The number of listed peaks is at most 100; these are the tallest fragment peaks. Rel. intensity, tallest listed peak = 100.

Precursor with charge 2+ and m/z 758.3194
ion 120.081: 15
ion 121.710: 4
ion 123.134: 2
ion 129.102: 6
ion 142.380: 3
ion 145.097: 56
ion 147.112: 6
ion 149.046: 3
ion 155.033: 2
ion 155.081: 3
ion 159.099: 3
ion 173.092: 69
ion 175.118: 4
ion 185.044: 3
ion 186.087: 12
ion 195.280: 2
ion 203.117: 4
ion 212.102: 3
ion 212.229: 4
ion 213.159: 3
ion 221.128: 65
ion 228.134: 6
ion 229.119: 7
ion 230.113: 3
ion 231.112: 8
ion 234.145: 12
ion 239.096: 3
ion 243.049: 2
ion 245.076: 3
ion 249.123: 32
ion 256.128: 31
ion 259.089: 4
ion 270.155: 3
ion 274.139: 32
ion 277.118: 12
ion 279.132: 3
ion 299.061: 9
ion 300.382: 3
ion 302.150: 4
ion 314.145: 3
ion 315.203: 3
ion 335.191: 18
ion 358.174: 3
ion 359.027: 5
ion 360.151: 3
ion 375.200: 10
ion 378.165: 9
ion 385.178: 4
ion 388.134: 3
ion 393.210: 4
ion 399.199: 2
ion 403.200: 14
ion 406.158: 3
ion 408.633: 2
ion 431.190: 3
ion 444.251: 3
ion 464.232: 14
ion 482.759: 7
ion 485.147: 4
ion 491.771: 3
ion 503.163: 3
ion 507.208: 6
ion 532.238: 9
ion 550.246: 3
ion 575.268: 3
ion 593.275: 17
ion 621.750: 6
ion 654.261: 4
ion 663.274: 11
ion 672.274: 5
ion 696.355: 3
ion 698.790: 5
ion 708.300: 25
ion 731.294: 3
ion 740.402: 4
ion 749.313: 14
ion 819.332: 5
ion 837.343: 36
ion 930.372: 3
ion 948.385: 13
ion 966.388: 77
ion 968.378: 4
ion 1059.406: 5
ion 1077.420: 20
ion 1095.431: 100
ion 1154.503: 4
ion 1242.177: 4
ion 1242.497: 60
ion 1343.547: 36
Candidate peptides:
  TATFEEEDEETSK [confident, 99%]
PTMs: none | Matched intensity: 82% | Bond coverage: 11 of 12 | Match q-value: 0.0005
What each peak is:
147.112,y_1
234.145,y_2
335.191,y_3
464.232,y_4
593.275,y_5
708.300,y_6
837.343,y_7
966.388,y_8
1095.431,y_9
1242.497,y_10
621.750,y_10^2
1343.547,y_11
672.274,y_11^2
173.092,b_2
274.139,b_3
550.246,b_5
129.102,y_1-H2O
575.268,y_5-H2O
819.332,y_7-H2O
948.385,y_8-H2O
1077.420,y_9-H2O
663.274,y_11-H2O^2
698.790,y_12-H2O^2
155.081,b_2-H2O
256.128,b_3-H2O
403.200,b_4-H2O
532.238,b_5-H2O
145.097,a_2
749.313,p-H2O^2
221.128,int TF-CO
231.112,int TF-H2O
245.076,int ED
249.123,int TF
259.089,int EE
277.118,int FE
360.151,int TFE-H2O
378.165,int TFE
388.134,int EEE
406.158,int FEE
503.163,int EEED
507.208,int TFEE
120.081,imm(F)

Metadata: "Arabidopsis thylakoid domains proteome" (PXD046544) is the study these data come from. The biological source of the sample is Arabidopsis thaliana. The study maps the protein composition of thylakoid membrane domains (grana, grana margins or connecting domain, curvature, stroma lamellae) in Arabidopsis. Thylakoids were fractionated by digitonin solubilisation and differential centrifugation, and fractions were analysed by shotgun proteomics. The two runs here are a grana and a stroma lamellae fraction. Conditions of this sample: strain: Col-0; genotype: wild type; material: thylakoid grana fraction. Digestion protease: trypsin. Measured on Q Exactive (HCD).